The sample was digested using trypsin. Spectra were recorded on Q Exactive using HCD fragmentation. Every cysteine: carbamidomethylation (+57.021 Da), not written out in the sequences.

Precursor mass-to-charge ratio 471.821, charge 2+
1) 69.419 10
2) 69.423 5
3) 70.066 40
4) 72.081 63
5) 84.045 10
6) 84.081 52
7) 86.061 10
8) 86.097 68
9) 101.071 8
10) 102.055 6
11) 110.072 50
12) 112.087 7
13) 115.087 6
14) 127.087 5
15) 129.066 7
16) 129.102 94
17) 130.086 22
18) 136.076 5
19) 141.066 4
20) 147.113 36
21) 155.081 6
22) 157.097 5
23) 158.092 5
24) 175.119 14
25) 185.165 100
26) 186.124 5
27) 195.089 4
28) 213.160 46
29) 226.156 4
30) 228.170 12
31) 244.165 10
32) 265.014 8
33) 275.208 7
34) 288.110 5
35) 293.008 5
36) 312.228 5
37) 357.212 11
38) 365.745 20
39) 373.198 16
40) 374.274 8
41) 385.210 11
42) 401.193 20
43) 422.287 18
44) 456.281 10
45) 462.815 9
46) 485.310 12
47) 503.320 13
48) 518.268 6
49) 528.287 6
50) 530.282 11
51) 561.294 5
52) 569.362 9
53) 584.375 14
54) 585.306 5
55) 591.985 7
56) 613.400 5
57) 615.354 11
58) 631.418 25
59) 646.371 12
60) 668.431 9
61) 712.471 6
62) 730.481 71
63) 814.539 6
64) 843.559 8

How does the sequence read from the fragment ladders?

The precursor at m/z 471.821, charge 2+, has a neutral mass of 941.627 Da.

y ladder, starting at 19.018 for water plus a proton, read from the C-terminus:
y1 147.113: +128.095 = K
y2 275.208: +128.095 = K
y3 374.274: +99.066 = V
y4 503.320: +129.046 = E
y5 631.418: +128.098 = K
y6 730.481: +99.063 = V
y7 843.559: +113.078 = L/I
Intact peptide (MH+) less the final y ion: 99.08 = V

For the b series, read from the N-terminus and start from a proton (1.007):
b2 213.160: +212.153 = a gap that fits L/I + V (order open)
b3 312.228: +99.068 = V
b5 569.362: +257.134 = a gap that fits A + W, or E + K, or R + T (order open)
b6 668.431: +99.069 = V
From the final b ion to the full peptide (MH+, water subtracted): 256.19 = perhaps K + K

Match = VIVKEVKK, mass (calc.) = 941.627 Da. These steps cannot tell L from I.

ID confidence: 99%
Labelled peaks: 72.081 is Imm-V | 84.045 is Imm-E-H2O | 84.081 is Imm-K-NH3 | 86.097 is Imm-L/I | 102.055 is Imm-E | 129.102 is y1-H2O | 130.086 is y1-NH3 | 147.113 is y1 | 185.165 is a2 | 213.160 is b2 | 228.170 is int. VK | 275.208 is y2 | 312.228 is b3 | 357.212 is int. VKE | 365.745 is y6++ | 374.274 is y3 | 422.287 is y7++ | 456.281 is int. VKEV | 462.815 is precursor-H2O++ | 485.310 is y4-H2O | 503.320 is y4 | 569.362 is b5 | 613.400 is y5-H2O | 631.418 is y5 | 668.431 is b6 | 712.471 is y6-H2O | 730.481 is y6 | 843.559 is y7